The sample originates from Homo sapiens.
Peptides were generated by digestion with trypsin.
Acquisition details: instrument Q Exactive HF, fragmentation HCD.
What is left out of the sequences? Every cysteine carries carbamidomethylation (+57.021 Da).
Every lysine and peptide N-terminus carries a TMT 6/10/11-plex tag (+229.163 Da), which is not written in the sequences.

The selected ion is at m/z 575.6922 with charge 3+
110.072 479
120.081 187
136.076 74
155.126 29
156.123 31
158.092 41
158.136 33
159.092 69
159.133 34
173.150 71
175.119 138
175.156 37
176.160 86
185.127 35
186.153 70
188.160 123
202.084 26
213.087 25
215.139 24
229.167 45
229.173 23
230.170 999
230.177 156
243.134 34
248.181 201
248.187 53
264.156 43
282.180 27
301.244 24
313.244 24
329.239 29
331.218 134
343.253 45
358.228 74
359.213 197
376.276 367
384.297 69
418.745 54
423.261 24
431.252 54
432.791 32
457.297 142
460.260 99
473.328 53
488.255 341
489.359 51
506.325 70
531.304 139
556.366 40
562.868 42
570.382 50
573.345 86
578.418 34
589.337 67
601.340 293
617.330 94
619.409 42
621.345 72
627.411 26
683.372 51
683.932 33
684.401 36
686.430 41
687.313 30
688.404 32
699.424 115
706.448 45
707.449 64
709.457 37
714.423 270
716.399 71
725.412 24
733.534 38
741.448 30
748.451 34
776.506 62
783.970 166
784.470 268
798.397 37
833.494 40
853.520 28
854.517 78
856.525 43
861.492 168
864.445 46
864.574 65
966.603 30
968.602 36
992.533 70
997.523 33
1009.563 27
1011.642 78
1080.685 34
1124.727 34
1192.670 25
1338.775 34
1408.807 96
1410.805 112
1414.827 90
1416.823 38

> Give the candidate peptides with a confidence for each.
EELLFMKK [almost certain]

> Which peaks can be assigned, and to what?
[(120.081, "imm F"), (230.170, "intact tag"), (331.218, "a1+"), (359.213, "b1+"), (376.276, "y1+"), (432.791, "y3++"), (460.260, "a2+"), (488.255, "b2+"), (506.325, "y4++"), (562.868, "y5++"), (573.345, "a3+"), (601.340, "b3+"), (619.409, "y6++"), (683.932, "y7++"), (686.430, "a4+"), (714.423, "b4+"), (733.534, "y2+"), (833.494, "a5+"), (861.492, "b5+"), (864.574, "y3+"), (992.533, "b6+"), (1011.642, "y4+"), (1124.727, "y5+")]

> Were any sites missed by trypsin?
1 (after K7).

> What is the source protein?
Keratin, type I cytoskeletal 18 (KRT18, P05783), residues 208 to 215.